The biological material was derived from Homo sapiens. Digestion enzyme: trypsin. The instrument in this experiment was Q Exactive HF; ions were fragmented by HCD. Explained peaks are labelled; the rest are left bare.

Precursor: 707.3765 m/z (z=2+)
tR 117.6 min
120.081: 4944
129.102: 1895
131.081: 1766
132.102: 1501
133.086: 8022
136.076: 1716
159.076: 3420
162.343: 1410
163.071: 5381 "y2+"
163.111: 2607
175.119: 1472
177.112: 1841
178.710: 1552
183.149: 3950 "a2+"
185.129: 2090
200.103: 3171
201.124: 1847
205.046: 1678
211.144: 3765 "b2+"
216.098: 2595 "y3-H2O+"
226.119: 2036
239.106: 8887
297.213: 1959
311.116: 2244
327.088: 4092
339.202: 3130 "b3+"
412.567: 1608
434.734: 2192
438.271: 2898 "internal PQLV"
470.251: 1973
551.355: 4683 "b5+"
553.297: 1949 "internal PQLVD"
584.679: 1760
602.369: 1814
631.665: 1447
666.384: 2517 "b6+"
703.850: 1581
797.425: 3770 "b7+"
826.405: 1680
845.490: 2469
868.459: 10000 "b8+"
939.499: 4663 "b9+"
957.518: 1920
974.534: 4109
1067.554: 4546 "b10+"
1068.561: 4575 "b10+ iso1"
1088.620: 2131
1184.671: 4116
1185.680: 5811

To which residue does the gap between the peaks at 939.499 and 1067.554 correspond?
A residue mass of 128.059, that of glutamine (Q), matches the observed gap of 128.055.

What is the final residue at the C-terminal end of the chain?
It is glycine (G).

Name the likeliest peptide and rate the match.
1) LPQLVDMAAQIASG [0.98]

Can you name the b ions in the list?
b2, b3, b5, b6, b7, b8, b9 and b10.

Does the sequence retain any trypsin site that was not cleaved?
Zero.

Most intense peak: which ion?
m/z 868.459 corresponds to b8+, i.e. the first 8 residues (LPQLVDMA), charge 1+.

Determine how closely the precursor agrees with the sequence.
The error is +3.6 ppm relative to the theoretical m/z of 707.3740.